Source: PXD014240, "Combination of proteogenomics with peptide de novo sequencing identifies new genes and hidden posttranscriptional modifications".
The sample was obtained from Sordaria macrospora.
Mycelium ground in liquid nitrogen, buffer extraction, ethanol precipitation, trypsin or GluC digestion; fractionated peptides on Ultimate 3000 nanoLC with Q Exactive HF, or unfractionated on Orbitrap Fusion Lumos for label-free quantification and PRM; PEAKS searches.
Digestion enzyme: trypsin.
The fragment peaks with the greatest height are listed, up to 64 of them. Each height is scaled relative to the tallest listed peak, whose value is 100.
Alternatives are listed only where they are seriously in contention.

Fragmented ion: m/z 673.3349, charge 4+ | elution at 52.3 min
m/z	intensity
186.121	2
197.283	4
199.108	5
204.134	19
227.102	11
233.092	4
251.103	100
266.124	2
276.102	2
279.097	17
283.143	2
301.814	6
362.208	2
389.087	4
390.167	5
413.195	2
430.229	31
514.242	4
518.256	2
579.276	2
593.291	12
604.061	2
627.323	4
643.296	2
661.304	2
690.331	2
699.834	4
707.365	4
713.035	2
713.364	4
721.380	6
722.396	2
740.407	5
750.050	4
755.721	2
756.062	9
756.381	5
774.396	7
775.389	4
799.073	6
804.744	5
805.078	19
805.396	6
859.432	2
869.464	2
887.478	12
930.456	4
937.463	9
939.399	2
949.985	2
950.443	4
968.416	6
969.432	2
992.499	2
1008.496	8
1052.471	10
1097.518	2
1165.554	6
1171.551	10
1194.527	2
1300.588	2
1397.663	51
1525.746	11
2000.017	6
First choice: DYFGAHTFLIKPEYASEKYPEGK, 99%
Chemical formula: C127H180N28O37
Calculated mass: 2689.3064 Da
Mass error: +1.5 ppm
Explained intensity: 69%
Bond coverage: 17 of 22
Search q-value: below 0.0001
Taxon: Sordaria macrospora
Precursor neutral mass: 2689.310 Da
Residues the ladder does not order: D1-Y2, G4-A5, S16-E17, P20-E21, G22-K23
Assignments:
m/z 204.134: y2
m/z 430.229: y4
m/z 593.291: y5
m/z 721.380: y6
m/z 937.463: y8
m/z 1008.496: y9
m/z 1171.551: y10
m/z 1300.588: y11
m/z 1397.663: y12
m/z 1525.746: y13
m/z 949.985: y16++
m/z 2000.017: y17
m/z 713.035: y18+++
m/z 755.721: y20+++
m/z 804.744: y21+++
m/z 279.097: b2
m/z 939.399: b8
m/z 1052.471: b9
m/z 1165.554: b10
m/z 186.121: y2-H2O
m/z 413.195: y4-NH3
m/z 690.331: y12-H2O++
m/z 251.103: a2
m/z 199.108: int. PE-CO
m/z 227.102: int. PE
m/z 266.124: int. GAH
m/z 362.208: int. TFL
m/z 390.167: int. PEY
m/z 518.256: int. KPEY
m/z 713.364: y18+++ isotope